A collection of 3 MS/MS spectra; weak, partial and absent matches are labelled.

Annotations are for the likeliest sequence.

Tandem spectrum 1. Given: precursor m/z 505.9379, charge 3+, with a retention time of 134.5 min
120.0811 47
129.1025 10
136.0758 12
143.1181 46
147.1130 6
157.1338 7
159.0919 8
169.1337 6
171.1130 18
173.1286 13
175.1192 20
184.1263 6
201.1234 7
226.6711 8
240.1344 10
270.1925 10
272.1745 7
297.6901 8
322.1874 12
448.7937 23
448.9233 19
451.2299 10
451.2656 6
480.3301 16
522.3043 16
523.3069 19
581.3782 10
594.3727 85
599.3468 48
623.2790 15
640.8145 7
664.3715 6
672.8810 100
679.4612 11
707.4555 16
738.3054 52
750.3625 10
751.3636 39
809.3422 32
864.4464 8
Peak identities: b5 = 594.3727, y6 = 738.3054, imm(F) = 120.0811, y7 = 809.3422, y1 = 175.1192, b6 = 707.4555, b4 = 480.3301, y5 = 623.2790, y2 = 322.1874, a6 = 679.4612, y3 = 451.2299, b2 = 270.1925, b5^2+ = 297.6901, b3^2+ = 184.1263
Rank 1: RLPLNIAN(deam)GDEFR (confidence 0.90)
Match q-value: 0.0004; Protein: N(Alpha)-acetyltransferase 15/16, isoform A (Naa15-16, Q9VWI2); Precursor neutral mass: 1514.792 Da

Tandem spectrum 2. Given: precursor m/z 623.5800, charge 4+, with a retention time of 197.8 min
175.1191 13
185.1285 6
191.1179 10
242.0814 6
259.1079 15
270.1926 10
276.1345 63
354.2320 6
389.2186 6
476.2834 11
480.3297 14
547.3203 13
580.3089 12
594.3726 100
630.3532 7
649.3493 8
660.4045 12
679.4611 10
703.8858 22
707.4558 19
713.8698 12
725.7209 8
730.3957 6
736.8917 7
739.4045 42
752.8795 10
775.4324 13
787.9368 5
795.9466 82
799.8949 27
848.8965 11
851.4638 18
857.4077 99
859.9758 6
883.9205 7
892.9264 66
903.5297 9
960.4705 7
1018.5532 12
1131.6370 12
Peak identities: b5 = 594.3726, y14^2+ = 857.4077, y15^2+ = 892.9264, y13^2+ = 799.8949, b6 = 707.4558, b4 = 480.3297, y1 = 175.1191, y11^2+ = 713.8698, y4 = 580.3089, y14-17^2+ = 848.8965, b2 = 270.1926, a6 = 679.4611, y10^2+ = 649.3493, y15-18^2+ = 883.9205, b6^2+ = 354.2320, IA internal = 185.1285
Rank 1: RLPLNIAN(deam)GDEFRVVTDEYLR (confidence 0.99)
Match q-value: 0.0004; Protein: N(Alpha)-acetyltransferase 15/16, isoform A (Naa15-16, Q9VWI2); Precursor neutral mass: 2490.291 Da

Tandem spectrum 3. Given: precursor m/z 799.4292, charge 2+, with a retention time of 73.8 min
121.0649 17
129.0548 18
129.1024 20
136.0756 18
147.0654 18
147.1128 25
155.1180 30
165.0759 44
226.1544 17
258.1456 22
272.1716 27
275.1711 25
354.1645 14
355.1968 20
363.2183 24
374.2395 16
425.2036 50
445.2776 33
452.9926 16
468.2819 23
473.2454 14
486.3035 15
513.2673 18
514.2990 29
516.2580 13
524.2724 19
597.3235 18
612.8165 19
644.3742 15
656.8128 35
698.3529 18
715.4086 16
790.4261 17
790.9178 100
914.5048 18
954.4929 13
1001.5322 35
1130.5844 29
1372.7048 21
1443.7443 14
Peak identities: precursor-17^2+ = 790.9178, y10 = 1001.5322, y4 = 445.2776, b1 = 155.1180, y11 = 1130.5844, y1 = 147.1128, b4 = 468.2819, y13 = 1372.7048, y1-18 = 129.1024, b3 = 355.1968, b12^2+ = 612.8165, y9 = 914.5048, b10^2+ = 513.2673, b5 = 597.3235, b2 = 226.1544, precursor-18^2+ = 790.4261, y3 = 374.2395, y7 = 715.4086, y6 = 644.3742, y14 = 1443.7443, b9 = 954.4929
Rank 1: (+26)-KAELESAQAAQAQVK (confidence 0.80); else (+26)-KAELESAQAAQAVQK (confidence 0.05)
Two adjacent residues could be the other way round.
Precursor neutral mass: 1596.844 Da

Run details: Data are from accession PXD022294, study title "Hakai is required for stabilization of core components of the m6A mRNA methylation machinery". The sample material stems from Drosophila melanogaster. Sample conditions: strain: S2R+; material: cells; genotype: control knockdown (lacZ dsRNA). The digest was prepared with trypsin. Mass spectrometer: Q Exactive Plus. Fragmentation method: HCD.